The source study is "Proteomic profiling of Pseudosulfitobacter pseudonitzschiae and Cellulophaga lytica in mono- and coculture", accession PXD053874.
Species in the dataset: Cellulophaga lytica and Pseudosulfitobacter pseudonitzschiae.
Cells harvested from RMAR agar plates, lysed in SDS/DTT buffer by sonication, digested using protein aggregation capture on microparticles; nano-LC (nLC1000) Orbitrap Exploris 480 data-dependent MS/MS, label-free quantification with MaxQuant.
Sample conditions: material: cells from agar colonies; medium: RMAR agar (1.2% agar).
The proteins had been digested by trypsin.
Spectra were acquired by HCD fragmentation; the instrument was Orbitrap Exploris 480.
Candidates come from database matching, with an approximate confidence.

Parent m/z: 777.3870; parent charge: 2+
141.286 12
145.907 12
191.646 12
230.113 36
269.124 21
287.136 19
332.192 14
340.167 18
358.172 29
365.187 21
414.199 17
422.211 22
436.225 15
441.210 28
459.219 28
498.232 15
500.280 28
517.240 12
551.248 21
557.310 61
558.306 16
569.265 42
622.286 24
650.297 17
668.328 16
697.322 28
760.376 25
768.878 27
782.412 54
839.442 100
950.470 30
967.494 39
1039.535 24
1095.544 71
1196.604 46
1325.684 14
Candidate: GATGATGAQGPQGPAGQK
Match probability: 0.99
Modifications: none | Formula: C63H104N22O24 | Error: +0.0 ppm | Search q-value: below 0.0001 | Source protein: Collagen triple helix repeat-containing protein (Celly_0516, F0RA22) | Residues: 1484-1501 | Organism: Cellulophaga lytica | Measured neutral mass: 1552.759 Da | Residues the ladder does not order: G1-T3, G7-A8, P11-Q12, P14-A15, G16-K18
Ion assignments: 230.113 = b3; 269.124 = b4-H2O; 287.136 = b4; 332.192 = y3; 340.167 = b5-H2O; 358.172 = b5; 441.210 = b6-H2O; 459.219 = b6; 498.232 = b7-H2O; 500.280 = y5; 557.310 = y6; 569.265 = b8-H2O; 668.328 = y7-NH3; 697.322 = b9-H2O; 768.878 = precursor-NH3(2+); 782.412 = y8; 839.442 = y9; 950.470 = y10-NH3; 967.494 = y10; 1095.544 = y12; 1196.604 = y13